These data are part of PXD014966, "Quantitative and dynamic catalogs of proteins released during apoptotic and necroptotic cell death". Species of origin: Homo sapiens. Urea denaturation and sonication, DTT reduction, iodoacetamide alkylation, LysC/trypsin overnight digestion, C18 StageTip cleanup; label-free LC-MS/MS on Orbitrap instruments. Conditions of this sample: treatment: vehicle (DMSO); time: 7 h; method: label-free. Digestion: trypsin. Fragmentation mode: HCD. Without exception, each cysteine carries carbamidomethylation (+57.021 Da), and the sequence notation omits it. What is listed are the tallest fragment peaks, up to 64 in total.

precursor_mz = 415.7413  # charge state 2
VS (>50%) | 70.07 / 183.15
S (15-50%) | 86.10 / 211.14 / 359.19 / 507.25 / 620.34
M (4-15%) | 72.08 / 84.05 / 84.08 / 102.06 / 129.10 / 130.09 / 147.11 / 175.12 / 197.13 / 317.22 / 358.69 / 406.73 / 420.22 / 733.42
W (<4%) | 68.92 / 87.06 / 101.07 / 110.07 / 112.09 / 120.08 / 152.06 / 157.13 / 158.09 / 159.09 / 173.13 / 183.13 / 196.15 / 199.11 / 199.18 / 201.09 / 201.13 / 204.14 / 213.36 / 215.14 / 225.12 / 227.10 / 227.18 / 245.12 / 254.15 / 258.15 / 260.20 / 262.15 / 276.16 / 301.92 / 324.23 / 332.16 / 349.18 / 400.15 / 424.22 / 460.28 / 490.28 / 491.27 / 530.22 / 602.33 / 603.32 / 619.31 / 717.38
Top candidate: PLLSASSR
Chance of being right: 0.99
Modifications: none | Chemical formula: C35H63N11O12 | Calculated monoisotopic mass: 829.4658 Da | Error: +2.7 ppm | Bonds covered: 7 of 7 | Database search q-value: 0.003 | Organism: Homo sapiens | Measured neutral mass: 829.468 Da
Annotation: imm P at 70.07, imm L/I at 86.10, imm R-17 at 112.09, y1-17 at 158.09, int(LS-28) at 173.13, y1 at 175.12, a2 at 183.15, int(LL-28) at 199.18, int(LS) at 201.13, b2 at 211.14, int(LL) at 227.18, y2-17 at 245.12, y2 at 262.15, b3 at 324.23, y3-17 at 332.16, y3 at 349.18, prec-18(2+) at 406.73, y4 at 420.22, y5 at 507.25, y6-18 at 602.33, y6 at 620.34, y7 at 733.42